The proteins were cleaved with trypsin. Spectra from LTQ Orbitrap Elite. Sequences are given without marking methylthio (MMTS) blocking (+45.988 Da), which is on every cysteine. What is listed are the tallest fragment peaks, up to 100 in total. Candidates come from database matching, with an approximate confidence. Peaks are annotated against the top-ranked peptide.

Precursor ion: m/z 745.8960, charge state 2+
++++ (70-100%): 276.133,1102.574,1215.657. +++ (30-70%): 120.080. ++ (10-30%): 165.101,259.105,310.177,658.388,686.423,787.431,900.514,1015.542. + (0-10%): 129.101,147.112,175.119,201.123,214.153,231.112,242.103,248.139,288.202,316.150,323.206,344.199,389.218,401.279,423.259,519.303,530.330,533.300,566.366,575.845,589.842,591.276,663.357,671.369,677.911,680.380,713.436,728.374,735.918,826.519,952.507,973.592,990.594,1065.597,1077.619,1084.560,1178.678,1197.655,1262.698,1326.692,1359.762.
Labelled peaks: 120.080 [immonium F], 175.119 [y1+], 201.123 [int IS], 248.139 [a2+], 259.105 [b2-NH3+], 276.133 [b2+], 288.202 [y2+], 316.150 [int ISD], 389.218 [b3+], 530.330 [y4+], 591.276 [b5+], 658.388 [y5+], 663.357 [y11-H2O++], 787.431 [y6+], 900.514 [y7+], 1015.542 [y8+], 1084.560 [y9-H2O+], 1102.574 [y9+], 1197.655 [y10-H2O+], 1215.657 [y10+], 1326.692 [y11-NH3+]
Leading candidate: FQISDLEQEILR (prob. 99%)
Mods: none
Calculated mass: 1489.7777 Da
Cleavages seen: 9 of 11
Precursor neutral mass: 1489.777 Da